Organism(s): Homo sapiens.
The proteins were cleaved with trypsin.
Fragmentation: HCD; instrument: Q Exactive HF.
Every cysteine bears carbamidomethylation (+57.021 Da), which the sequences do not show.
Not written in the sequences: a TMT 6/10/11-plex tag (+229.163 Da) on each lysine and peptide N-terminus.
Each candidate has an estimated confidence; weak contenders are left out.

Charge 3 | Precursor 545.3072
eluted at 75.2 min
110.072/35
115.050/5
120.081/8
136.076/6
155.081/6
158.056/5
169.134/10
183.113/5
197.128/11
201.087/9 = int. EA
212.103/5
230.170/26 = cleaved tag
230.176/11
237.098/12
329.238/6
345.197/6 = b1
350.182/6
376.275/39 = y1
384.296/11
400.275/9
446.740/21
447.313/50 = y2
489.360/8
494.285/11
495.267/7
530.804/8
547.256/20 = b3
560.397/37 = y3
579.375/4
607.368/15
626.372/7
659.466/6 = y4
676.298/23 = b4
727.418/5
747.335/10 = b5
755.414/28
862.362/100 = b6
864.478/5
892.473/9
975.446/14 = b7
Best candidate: DSDEADLVLAK
How sure: 99%
PTMs: only the fixed ones; Chemical formula: C65[13C]8H122N14[15N]2O25; Precursor error: +1.3 ppm; Matched intensity: 55%; Backbone bonds with an ion: 9 of 10; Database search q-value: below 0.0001; Source protein: Chromobox protein homolog 3 (CBX3, Q13185); Position in protein: 144-154; Organism: Homo sapiens; Order taken from the database: S2-D3